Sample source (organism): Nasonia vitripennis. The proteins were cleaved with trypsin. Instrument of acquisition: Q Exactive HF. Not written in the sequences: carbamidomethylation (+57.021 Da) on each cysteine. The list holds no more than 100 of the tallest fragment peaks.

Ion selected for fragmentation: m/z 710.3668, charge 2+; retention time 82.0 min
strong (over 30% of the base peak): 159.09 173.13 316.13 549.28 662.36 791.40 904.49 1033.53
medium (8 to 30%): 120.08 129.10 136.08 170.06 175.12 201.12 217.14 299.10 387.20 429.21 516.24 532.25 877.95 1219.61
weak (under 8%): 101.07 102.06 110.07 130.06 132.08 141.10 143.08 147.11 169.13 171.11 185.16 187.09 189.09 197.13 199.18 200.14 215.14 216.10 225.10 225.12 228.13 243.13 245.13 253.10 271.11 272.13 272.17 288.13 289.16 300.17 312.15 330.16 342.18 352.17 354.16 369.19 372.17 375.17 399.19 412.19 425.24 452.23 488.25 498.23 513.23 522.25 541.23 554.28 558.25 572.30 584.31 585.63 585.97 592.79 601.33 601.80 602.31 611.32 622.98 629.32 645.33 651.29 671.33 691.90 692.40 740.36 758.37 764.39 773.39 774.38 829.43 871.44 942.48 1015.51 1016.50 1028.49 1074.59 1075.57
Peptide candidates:
1. SLWELELPYNR - 0.99
Modifications: none | Chemical formula: C66H98N16O19 | Share of listed intensity explained: 78% | Backbone bonds with an ion: 9 of 10 | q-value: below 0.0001 | Measured neutral mass: 1418.719 Da
Fragment assignments: 102.06: imm(E); 136.08: imm(Y); 159.09: imm(W); 173.13: a2; 175.12: y1; 201.12: b2; 215.14: int EL-CO; 225.12: int EL-H2O; 243.13: int EL; 272.13: y2-NH3; 272.17: int LW-CO; 288.13: int WE-CO; 289.16: y2; 300.17: int LW; 316.13: int WE; 354.16: int ELE-H2O; 369.19: b3-H2O; 372.17: int ELE; 375.17: int PYN; 387.20: b3; 429.21: int LWE; 452.23: y3; 488.25: a4; 498.23: b4-H2O; 516.24: b4; 532.25: y4-NH3; 549.28: y4; 558.25: int WELE; 601.33: a5; 601.80: y9-NH3++; 611.32: b5-H2O; 629.32: b5; 645.33: y5-NH3; 662.36: y5; 740.36: b6-H2O; 758.37: b6; 773.39: y6-H2O; 774.38: y6-NH3; 791.40: y6; 904.49: y7; 1015.51: y8-H2O; 1016.50: y8-NH3; 1033.53: y8; 1219.61: y9